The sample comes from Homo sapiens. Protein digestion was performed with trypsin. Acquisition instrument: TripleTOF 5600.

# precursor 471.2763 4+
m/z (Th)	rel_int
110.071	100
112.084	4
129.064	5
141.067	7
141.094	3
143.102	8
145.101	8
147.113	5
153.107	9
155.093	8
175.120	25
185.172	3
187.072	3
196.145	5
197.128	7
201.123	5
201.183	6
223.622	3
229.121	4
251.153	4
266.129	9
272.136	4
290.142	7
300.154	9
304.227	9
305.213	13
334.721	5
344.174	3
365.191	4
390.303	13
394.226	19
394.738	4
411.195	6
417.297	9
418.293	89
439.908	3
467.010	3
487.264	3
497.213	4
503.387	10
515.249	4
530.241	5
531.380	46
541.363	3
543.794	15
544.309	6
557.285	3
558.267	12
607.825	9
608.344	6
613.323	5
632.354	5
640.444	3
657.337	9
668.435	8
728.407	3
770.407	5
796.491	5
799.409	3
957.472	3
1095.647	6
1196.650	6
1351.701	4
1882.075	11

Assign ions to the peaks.
175.120: y1 +R | 290.142: y2 +D | 394.226: y6++ | 487.264: y8++ +AD | 543.794: y9++ +L | 607.825: y10++ +Q | 1351.701: y11 +H | 418.293: b1 +[iTRAQ8plex]-L | 531.380: b2 +L | 668.435: b3 +H | 334.721: b3++ | 796.491: b4 +Q | 1095.647: b7 +LAD | 272.136: y2-H2O | 557.285: y4-H2O | 558.267: y4-NH3 | 657.337: y5-NH3 | 770.407: y6-NH3 | 1196.650: y10-H2O | 390.303: a1 | 503.387: a2 | 640.444: a3 | 1882.075: precursor | 187.072: int AD | 300.154: int LAD | 110.071: H immonium | 305.213: whole tag

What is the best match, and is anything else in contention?
[iTRAQ8plex]-LLHQLADLVERDR
Probability: 99%
Not ruled out: none

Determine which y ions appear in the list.
y1, y2, y6, y8, y9, y10 and y11.

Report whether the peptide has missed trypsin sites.
Cleavage did not occur after R11; the total is 1.

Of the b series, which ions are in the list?
b1, b2, b3, b4 and b7.